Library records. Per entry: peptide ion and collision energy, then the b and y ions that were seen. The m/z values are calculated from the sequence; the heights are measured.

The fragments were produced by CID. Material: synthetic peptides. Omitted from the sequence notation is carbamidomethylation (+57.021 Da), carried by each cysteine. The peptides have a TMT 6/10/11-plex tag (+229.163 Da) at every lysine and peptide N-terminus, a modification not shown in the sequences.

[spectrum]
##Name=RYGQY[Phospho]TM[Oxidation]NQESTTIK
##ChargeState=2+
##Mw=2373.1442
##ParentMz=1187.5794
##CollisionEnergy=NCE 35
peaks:
- (376.276,80) = y1
- (386.271,31) = b1
- (489.360,41) = y2
- (518.298,4) = y7++
- (549.335,14) = b2
- (590.407,44) = y3
- (606.356,15) = b3
- (613.267,3) = b7++
- (670.289,4) = b8++
- (691.455,38) = y4
- (699.361,33) = y10++
- (734.415,30) = b4
- (778.487,100) = y5
- (798.839,6) = b10++
- (820.876,3) = y11++
- (842.355,9) = b11++
- (884.905,25) = y12++
- (892.879,22) = b12++
- (907.530,30) = y6
- (913.416,4) = y13++
- (943.403,6) = b13++
- (977.444,19) = b5
- (994.947,9) = y14++
- (1035.588,16) = y7
- (1078.492,33) = b6
- (1149.631,44) = y8
- (1225.527,10) = b7
- (1296.667,16) = y9
- (1339.570,17) = b8
- (1397.714,8) = y10
- (1467.629,16) = b9
- (1596.672,53) = b10
- (1640.744,9) = y11
- (1683.704,10) = b11
- (1768.803,3) = y12
- (1784.751,1) = b12
- (1825.824,18) = y13
- (1885.799,3) = b13
- (1988.887,25) = y14
- (1998.883,37) = b14

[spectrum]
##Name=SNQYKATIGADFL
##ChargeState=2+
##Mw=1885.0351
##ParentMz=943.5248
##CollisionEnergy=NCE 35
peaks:
- (559.304,2) = b3
- (575.835,6) = b6++
- (626.359,15) = b7++
- (682.901,15) = b8++
- (711.411,9) = b9++
- (722.367,2) = b4
- (746.930,11) = b10++
- (804.443,100) = b11++
- (877.978,14) = b12++
- (1079.625,3) = b5
- (1150.662,3) = b6
- (1164.683,2) = y9
- (1251.710,2) = b7
- (1327.746,1) = y10
- (1364.794,1) = b8

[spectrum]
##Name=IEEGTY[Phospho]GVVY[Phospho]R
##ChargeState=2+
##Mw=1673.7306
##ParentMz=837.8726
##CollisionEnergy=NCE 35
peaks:
- (343.254,43) = b1
- (418.149,37) = y2
- (458.672,5) = y6++
- (472.297,83) = b2
- (517.217,34) = y3
- (537.706,3) = y8++
- (601.339,100) = b3
- (602.228,27) = y9++
- (616.285,9) = y4
- (658.361,14) = b4
- (673.307,35) = y5
- (759.409,50) = b5
- (916.337,15) = y6
- (1002.438,25) = b6
- (1017.384,13) = y7
- (1059.460,16) = b7
- (1074.406,85) = y8
- (1158.528,36) = b8
- (1203.448,14) = y9
- (1257.597,56) = b9
- (1332.491,8) = y10
- (1500.626,38) = b10

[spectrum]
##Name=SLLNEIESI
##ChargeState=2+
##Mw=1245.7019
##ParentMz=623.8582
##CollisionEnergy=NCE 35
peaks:
- (219.134,32) = y2
- (348.177,22) = y3
- (430.286,3) = b2
- (461.261,10) = y4
- (543.370,14) = b3
- (590.303,5) = y5
- (657.413,8) = b4
- (704.346,7) = y6
- (786.456,39) = b5
- (899.540,81) = b6
- (1028.583,100) = b7
- (1115.615,7) = b8

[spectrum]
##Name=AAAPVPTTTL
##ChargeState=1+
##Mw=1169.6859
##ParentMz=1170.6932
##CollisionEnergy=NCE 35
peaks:
- (372.244,14) = b2
- (443.282,37) = b3
- (532.298,26) = y5
- (540.334,14) = b4
- (639.403,100) = b5
- (728.419,21) = y7
- (799.456,11) = y8
- (837.503,14) = b7
- (870.493,3) = y9
- (938.551,16) = b8
- (1039.599,22) = b9